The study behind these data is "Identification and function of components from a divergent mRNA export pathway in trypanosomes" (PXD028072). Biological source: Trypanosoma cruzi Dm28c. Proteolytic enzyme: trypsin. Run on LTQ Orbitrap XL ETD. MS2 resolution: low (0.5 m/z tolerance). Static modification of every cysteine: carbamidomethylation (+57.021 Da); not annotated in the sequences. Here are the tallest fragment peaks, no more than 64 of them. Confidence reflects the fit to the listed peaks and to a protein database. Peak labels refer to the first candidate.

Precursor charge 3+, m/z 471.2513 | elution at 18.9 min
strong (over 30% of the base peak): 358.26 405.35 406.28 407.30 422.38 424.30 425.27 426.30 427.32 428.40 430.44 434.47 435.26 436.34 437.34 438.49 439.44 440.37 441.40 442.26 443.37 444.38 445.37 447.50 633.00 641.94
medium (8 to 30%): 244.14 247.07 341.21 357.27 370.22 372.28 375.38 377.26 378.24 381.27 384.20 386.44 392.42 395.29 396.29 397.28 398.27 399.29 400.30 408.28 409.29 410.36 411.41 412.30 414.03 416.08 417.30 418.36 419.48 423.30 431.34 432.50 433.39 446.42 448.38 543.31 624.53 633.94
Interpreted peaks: 358.26 -> y6^2 | 384.20 -> b3 +RVQ | 441.40 -> b9^2
Rank 1: RVQAANGPSQQQK
Probability correct: 0.95
Other contenders: -
Calculated mass: 1410.7328 Da; Mass error: -0.5 ppm; Matched intensity: 6%; Backbone bonds with an ion: 3 of 12; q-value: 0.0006; Protein match: Uncharacterized protein (TCDM_00495, V5BBT3); Organism: Trypanosoma cruzi